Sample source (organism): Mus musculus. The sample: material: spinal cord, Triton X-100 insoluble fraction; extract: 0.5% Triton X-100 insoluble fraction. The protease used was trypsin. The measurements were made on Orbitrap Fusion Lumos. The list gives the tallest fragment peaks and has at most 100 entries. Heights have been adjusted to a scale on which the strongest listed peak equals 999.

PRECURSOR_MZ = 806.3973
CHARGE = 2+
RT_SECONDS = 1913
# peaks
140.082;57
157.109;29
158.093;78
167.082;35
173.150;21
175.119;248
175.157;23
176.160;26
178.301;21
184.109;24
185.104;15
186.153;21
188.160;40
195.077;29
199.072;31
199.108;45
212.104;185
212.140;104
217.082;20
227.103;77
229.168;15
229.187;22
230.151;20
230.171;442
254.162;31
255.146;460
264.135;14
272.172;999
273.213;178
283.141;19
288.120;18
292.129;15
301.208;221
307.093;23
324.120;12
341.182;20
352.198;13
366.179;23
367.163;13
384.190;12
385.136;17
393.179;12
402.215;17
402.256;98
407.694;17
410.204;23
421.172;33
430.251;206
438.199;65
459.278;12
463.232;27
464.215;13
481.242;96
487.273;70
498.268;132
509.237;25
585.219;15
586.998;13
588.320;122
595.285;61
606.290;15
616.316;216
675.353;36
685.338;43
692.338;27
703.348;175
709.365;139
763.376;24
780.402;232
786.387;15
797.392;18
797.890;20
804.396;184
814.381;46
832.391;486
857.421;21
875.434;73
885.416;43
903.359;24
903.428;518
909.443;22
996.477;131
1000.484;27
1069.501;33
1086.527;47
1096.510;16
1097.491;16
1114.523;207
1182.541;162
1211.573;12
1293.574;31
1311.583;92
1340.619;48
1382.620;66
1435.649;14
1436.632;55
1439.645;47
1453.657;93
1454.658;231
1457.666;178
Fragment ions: {"175.119": "y1 +R", "272.172": "y2 +P", "498.268": "y4 +PE", "709.365": "y6 +PN", "780.402": "y7 +A", "909.443": "y8 +E", "996.477": "y9 +S", "1182.541": "y11 +GE", "1311.583": "y12 +E", "301.208": "b1 +(+229.16)-A", "430.251": "b2 +E", "487.273": "b3 +G", "616.316": "b4 +E", "703.348": "b5 +S", "832.391": "b6 +E", "903.428": "b7 +A", "1000.484": "b8 +P", "1114.523": "b9 +N", "1211.573": "b10 +P", "1340.619": "b11 +E", "157.109": "y1-H2O", "158.093": "y1-NH3", "254.162": "y2-H2O", "255.146": "y2-NH3", "384.190": "y3-NH3", "481.242": "y4-NH3", "595.285": "y5-NH3", "692.338": "y6-NH3", "763.376": "y7-NH3", "1293.574": "y12-H2O", "685.338": "b5-H2O", "814.381": "b6-H2O", "885.416": "b7-H2O", "1096.510": "b9-H2O", "1097.491": "b9-NH3", "273.213": "a1", "402.256": "a2", "459.278": "a3", "588.320": "a4", "675.353": "a5", "804.396": "a6", "875.434": "a7", "1086.527": "a9", "797.392": "p-H2O²⁺", "797.890": "p-NH3²⁺", "184.109": "int. PN-CO", "199.072": "int. ES-H2O", "199.108": "int. PE-CO", "212.104": "int. PN", "217.082": "int. ES", "227.103": "int. PE", "283.141": "int. APN", "288.120": "int. SEA", "438.199": "int. PNPE", "230.171": "tag ion"}
Likeliest peptide: (+229.16)-AEGESEAPNPEPR (99%)
Chemical formula: C64[13C]4H107N18[15N]O26
Calculated mass: 1610.7739 Da
Precursor error: +3.8 ppm
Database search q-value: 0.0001
Source protein: Serine/arginine-rich splicing factor 4 (Srsf4, Q8VE97)
Protein positions: 424-436
Taxon: Mus musculus
Observed mass: 1610.780 Da
Order taken from the database: none